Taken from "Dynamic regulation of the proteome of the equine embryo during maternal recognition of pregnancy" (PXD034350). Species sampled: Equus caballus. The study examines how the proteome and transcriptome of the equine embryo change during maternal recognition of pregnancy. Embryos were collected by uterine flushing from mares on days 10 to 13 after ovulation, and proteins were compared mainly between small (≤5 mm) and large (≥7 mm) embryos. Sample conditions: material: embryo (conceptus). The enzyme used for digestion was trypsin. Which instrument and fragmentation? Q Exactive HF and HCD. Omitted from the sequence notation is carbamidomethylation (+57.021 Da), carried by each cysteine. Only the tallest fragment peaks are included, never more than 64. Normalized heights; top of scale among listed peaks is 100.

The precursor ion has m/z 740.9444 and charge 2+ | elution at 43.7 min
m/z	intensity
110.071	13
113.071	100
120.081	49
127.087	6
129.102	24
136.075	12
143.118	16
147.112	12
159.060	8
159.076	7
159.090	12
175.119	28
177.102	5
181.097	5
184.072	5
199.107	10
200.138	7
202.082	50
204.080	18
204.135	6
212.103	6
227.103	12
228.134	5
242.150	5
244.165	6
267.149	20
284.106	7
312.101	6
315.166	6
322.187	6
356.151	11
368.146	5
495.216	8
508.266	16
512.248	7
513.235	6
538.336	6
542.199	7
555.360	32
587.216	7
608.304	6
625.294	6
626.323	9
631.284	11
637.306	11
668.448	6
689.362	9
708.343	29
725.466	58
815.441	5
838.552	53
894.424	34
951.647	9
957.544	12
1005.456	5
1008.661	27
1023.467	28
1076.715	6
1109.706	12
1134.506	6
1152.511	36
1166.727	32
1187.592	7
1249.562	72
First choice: SNIGTGILGLPLAVR (confident, 99%)
PTMs: none
Error: -2.1 ppm
Matched intensity: 32%
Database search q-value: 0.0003
Protein match: Solute carrier family 36 member 2 (SLC36A2, F6RY40)
Residues: 66-80
Protein's organism: Equus caballus
Neutral mass: 1479.874 Da
Order not fixed by the main ion series: S1-N2, P11-V14
Ion assignments:
175.119 → y1
555.360 → y5
668.448 → y6
725.466 → y7
838.552 → y8
951.647 → y9
1008.661 → y10
1109.706 → y11
1166.727 → y12
202.082 → b2
315.166 → b3
538.336 → y5-NH3
184.072 → b2-H2O
512.248 → b6-H2O
513.235 → b6-NH3
626.323 → b7-NH3